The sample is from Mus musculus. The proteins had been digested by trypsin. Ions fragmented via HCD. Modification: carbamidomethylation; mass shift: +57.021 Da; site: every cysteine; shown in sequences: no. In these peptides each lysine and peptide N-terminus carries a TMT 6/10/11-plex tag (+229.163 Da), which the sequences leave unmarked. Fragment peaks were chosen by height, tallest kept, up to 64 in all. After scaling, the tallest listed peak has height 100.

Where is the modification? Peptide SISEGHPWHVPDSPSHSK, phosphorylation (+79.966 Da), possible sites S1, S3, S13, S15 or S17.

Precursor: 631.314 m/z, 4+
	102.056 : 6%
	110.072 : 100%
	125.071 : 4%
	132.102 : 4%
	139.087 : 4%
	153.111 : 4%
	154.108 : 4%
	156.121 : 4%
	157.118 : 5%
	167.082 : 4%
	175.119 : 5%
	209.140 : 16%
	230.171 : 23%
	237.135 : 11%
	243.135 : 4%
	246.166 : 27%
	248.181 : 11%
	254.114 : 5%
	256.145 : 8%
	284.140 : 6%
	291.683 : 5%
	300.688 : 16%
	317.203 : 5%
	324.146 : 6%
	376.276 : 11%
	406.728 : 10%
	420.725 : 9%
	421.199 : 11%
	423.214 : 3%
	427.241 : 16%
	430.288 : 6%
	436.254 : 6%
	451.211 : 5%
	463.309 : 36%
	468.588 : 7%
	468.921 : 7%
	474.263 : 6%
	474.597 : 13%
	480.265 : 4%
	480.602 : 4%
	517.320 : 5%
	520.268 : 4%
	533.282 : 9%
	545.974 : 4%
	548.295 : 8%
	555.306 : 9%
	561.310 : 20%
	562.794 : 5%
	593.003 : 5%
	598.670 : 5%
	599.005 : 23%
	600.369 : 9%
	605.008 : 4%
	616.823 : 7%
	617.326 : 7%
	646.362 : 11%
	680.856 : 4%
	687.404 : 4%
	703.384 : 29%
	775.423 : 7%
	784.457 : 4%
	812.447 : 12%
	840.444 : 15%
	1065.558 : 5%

The site of modification is S13; the peptide is SISEGHPWHVPDS[+79.9663]PSHSK. S13, not S15, is consistent with y4 at 687.404 and y5 at 784.457. Ion evidence (y3²⁺ at 300.688, y2 at 463.309 and y3 at 600.369) fits S13, not S17. Modification at S13 explains b4 at 646.362, b5 at 703.384 and b6 at 840.444; modification at S3 does not.

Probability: 0.98
Fragment assignments: 376.276 y1; 463.309 y2; 600.369 y3; 300.688 y3²⁺; 687.404 y4; 784.457 y5; 317.203 b1; 430.288 b2; 517.320 b3; 646.362 b4; 703.384 b5; 840.444 b6; 420.725 b6²⁺; 291.683 y3-H2O²⁺; 427.241 y6-H3PO4²⁺; 1065.558 y8-H3PO4; 533.282 y8-H3PO4²⁺; 812.447 a6; 209.140 int(HV-CO); 237.135 int(HV); 256.145 int(PW-CO); 284.140 int(PW); 324.146 int(WH); 421.199 int(HPW); 423.214 int(WHV); 520.268 int(PWHV); 102.056 E immonium; 110.072 H immonium; 230.171 tag ion